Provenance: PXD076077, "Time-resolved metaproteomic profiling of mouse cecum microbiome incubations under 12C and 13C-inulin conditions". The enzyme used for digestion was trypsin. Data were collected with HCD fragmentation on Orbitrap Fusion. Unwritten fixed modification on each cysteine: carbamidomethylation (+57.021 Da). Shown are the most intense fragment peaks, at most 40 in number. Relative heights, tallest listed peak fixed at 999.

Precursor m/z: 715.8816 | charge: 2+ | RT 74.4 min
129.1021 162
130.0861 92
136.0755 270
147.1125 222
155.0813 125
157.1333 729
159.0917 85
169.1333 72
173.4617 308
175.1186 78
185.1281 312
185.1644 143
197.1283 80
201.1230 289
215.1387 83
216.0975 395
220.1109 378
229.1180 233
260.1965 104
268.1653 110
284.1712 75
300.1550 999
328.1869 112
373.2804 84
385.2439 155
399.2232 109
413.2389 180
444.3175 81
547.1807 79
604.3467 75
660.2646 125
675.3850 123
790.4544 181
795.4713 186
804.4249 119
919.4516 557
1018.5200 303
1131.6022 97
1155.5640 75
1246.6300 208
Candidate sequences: {"AIDLVDEACALIK": 0.99}
Modifications: only the fixed ones | Chemical formula: C62H107N15O21S | Intensity explained: 64% | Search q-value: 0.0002 | Measured neutral mass: 1429.749 Da
Fragment assignments:
129.1021 162 y1-H2O
130.0861 92 y1-NH3
136.0755 270 none
147.1125 222 y1
155.0813 125 none
157.1333 729 a2
159.0917 85 none
169.1333 72 none
173.4617 308 none
175.1186 78 none
185.1281 312 b2
185.1644 143 none
197.1283 80 none
201.1230 289 internal ID-CO
215.1387 83 none
216.0975 395 none
220.1109 378 none
229.1180 233 internal ID
260.1965 104 y2
268.1653 110 none
284.1712 75 none
300.1550 999 b3
328.1869 112 internal DLV
373.2804 84 y3
385.2439 155 a4
399.2232 109 none
413.2389 180 b4
444.3175 81 y4
547.1807 79 none
604.3467 75 y5
660.2646 125 none
675.3850 123 y6
790.4544 181 none
795.4713 186 none
804.4249 119 y7
919.4516 557 y8
1018.5200 303 y9
1131.6022 97 y10
1155.5640 75 none
1246.6300 208 y11